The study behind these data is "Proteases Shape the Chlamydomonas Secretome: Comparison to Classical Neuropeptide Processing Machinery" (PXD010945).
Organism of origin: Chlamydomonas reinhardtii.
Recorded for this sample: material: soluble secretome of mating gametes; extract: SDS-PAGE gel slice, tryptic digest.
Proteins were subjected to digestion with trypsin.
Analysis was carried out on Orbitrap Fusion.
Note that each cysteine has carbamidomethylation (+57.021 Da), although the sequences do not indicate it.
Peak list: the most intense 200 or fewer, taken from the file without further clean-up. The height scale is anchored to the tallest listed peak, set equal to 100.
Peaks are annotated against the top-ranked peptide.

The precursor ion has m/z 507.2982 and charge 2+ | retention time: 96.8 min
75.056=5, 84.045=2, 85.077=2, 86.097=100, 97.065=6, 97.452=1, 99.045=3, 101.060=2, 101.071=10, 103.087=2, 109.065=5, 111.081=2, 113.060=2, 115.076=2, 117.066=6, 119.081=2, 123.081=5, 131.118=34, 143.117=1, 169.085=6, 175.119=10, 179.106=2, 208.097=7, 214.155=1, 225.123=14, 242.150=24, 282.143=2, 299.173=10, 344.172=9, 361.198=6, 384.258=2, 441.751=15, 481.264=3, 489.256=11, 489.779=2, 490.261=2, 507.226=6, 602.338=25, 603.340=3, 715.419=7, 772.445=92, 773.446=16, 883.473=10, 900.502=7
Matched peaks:
y1 +R	175.119
y2 +W	361.198
y3 +Q	489.256
y4 +L	602.338
y5 +I	715.419
y6 +G	772.445
y7 +Q	900.502
b2 +LQ	242.150
b3 +G	299.173
y2-NH3	344.172
y7-NH3	883.473
b2-NH3	225.123
b3-NH3	282.143
a2	214.155
Imm-Q-NH3	84.045
Imm-L/I	86.097
Imm-Q	101.071
y3 isotope	490.261
y4 isotope	603.340
y6 isotope	773.446
Leading candidate: LQGILQWR
Match confidence: firm, 99%
Calculated monoisotopic mass: 1012.5818 Da; Mass error: +0.0 ppm; Explained intensity: 75%; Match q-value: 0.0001; Stretches of unproven order: none